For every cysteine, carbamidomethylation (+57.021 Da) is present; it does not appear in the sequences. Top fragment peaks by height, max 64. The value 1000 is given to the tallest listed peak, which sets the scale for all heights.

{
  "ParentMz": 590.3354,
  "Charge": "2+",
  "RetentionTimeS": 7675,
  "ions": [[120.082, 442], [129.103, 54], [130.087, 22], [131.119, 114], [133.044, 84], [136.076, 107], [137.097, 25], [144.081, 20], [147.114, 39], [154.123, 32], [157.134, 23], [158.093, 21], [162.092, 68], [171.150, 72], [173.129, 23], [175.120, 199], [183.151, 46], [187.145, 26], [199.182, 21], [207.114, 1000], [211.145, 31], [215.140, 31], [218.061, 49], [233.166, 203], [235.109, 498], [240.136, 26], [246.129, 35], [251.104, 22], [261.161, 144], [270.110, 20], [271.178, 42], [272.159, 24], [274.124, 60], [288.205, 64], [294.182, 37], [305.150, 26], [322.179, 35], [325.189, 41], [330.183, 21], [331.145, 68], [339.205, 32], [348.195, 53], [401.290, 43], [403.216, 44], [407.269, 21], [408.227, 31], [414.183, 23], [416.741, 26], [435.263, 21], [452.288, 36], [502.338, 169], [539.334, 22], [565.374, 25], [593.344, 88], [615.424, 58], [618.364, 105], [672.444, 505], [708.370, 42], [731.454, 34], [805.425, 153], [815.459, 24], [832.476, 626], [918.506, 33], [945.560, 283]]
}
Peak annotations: {"120.082": "immonium F", "133.044": "immonium C(cam)", "158.093": "y1-NH3", "175.120": "y1", "187.145": "internal-IT-CO", "207.114": "a2", "215.140": "internal-IT", "218.061": "internal-CG", "233.166": "internal-FL-CO", "235.109": "b2", "246.129": "internal-LC-CO", "261.161": "internal-FL", "271.178": "y2-NH3", "274.124": "internal-LC", "288.205": "y2", "330.183": "b3-H2O", "331.145": "internal-LCG", "348.195": "b3", "401.290": "y3", "408.227": "y7-NH3²⁺", "416.741": "y7²⁺", "502.338": "y4", "615.424": "y5", "672.444": "y6", "832.476": "y7", "945.560": "y8"}
Matches:
* SFLCGITLLR, 0.99
Modifications: only the fixed ones; Chemical formula: C53H90N14O14S; Calculated mass: 1178.6482 Da; Mass error: +6.8 ppm; Bond coverage: 8 of 9; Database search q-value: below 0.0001; Taxon: Candida albicans; Measured neutral mass: 1178.656 Da; Residues whose order the peaks leave open: S1-F2

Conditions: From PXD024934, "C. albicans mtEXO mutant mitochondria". In terms of species, the sample is from Candida albicans. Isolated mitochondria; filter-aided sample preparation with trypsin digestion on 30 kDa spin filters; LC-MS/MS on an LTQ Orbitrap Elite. Sample details: material: isolated mitochondria; extract: FASP trypsin digest. Enzymatic digestion was performed using trypsin. MS instrument: LTQ Orbitrap Elite | fragmentation: HCD.